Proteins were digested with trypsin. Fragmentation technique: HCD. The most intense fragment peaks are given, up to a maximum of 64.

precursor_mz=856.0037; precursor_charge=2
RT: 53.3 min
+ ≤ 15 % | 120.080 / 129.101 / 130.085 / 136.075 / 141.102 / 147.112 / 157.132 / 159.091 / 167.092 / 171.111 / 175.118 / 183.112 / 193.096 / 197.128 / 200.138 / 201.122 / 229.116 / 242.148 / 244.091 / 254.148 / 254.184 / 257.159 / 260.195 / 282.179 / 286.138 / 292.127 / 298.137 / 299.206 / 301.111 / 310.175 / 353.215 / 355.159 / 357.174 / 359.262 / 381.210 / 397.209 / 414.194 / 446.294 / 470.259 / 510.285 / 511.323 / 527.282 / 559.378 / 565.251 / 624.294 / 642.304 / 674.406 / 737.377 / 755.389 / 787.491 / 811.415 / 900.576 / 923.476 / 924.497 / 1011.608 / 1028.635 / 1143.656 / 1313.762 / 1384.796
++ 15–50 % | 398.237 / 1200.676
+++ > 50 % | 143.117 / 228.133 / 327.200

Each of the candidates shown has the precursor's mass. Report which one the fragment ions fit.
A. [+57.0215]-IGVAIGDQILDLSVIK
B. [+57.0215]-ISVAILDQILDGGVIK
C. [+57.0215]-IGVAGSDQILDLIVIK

[+57.0215]-IGVAIGDQILDLSVIK (A).

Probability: 0.90
Interpreted peaks: 129.101 (y1-H2O); 130.085 (y1-NH3); 143.117 (a1); 147.112 (y1); 171.111 (b1); 183.112 (int(LS-H2O)); 200.138 (a2); 201.122 (int(LS)); 228.133 (b2); 229.116 (int(LD)); 242.148 (int(QI)); 244.091 (int(DQ)); 260.195 (y2); 286.138 (int(IGD)); 299.206 (a3); 301.111 (int(GDQ)); 327.200 (b3); 357.174 (int(DQI)); 359.262 (y3); 398.237 (b4); 414.194 (int(IGDQ)); 446.294 (y4); 470.259 (int(DQIL)); 511.323 (b5); 559.378 (y5); 674.406 (y6); 787.491 (y7); 900.576 (y8); 1011.608 (y9-NH3); 1028.635 (y9); 1143.656 (y10); 1200.676 (y11); 1313.762 (y12); 1384.796 (y13)